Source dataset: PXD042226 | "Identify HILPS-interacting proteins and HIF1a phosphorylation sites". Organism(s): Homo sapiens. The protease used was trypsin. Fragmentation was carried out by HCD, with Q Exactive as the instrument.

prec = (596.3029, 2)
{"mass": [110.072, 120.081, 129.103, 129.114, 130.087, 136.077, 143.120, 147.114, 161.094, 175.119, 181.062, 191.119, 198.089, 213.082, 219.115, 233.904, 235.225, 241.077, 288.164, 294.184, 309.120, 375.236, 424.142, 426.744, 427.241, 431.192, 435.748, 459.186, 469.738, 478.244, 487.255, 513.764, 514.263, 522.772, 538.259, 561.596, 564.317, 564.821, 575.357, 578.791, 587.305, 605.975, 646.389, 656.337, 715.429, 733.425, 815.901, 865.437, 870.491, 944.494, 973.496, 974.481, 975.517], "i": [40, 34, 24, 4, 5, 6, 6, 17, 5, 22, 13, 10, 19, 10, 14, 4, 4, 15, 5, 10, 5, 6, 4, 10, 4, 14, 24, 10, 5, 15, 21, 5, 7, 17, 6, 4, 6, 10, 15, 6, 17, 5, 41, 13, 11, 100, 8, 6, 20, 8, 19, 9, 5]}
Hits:
1) FACHSASLTVR - confident
Elemental formula: C51H82N16O15S
Precursor error: +3.9 ppm
Matched intensity: 68%
Backbone bonds with an ion: 8 of 10
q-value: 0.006
Species: Homo sapiens
Neutral mass: 1190.591 Da
Peak labels: immonium H 110.072; immonium F 120.081; immonium R 129.114; y1 175.119; a2 191.119; int(CH-CO) 213.082; b2 219.115; int(CH) 241.077; y3 375.236; y8-H2O++ 426.744; y8-NH3++ 427.241; a4 431.192; y8++ 435.748; b4 459.186; y9-H2O++ 478.244; y9++ 487.255; y10-H2O++ 513.764; y10-NH3++ 514.263; y10++ 522.772; y5 575.357; parent-H2O++ 587.305; y6 646.389; y7 733.425; y8 870.491; y9 973.496